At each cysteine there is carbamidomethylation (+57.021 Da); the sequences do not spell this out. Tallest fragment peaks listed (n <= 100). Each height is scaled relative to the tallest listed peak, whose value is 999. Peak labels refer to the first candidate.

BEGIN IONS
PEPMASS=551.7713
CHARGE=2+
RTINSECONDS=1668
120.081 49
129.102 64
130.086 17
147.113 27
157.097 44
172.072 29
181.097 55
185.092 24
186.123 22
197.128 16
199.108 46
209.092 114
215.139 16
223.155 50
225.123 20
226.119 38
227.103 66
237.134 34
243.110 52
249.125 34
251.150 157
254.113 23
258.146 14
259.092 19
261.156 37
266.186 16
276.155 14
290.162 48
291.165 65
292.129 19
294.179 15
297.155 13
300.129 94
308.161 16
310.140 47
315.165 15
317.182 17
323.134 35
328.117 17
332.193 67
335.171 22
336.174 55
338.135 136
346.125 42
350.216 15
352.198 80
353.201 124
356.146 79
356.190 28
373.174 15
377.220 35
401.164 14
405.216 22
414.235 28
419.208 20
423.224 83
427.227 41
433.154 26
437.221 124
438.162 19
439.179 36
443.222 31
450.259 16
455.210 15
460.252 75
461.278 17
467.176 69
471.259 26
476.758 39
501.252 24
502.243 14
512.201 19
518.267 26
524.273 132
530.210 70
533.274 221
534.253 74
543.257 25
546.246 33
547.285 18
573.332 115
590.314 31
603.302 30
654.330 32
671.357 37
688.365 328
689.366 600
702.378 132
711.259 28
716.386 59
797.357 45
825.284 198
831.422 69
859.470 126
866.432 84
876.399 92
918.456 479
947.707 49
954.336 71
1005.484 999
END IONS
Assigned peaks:
147.113 y1
261.156 y2
332.193 y3
460.252 y4
573.332 y5
702.378 y6
831.422 y7
918.456 y8
1005.484 y9
185.092 b2
401.164 b4
530.210 b5
129.102 y1-H2O
130.086 y1-NH3
315.165 y3-NH3
443.222 y4-NH3
254.113 b3-H2O
512.201 b5-H2O
157.097 a2
373.174 a4
543.257 precursor-NH3++
328.117 int(SEE-H2O)
346.125 int(SEE)
427.227 int(LQAN)
433.154 int(SSEE)
Matches:
  PSSEELQANK 99%
Molecular formula: C45H75N13O19; Mass error: -2.0 ppm; Intensity explained: 35%; Observed mass: 1101.528 Da; Specificity: one end was not made by the enzyme

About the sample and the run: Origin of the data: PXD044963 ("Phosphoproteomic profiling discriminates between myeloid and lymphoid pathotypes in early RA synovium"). Taxon: Homo sapiens. Protease used: trypsin. The mass spectrometer was Q Exactive.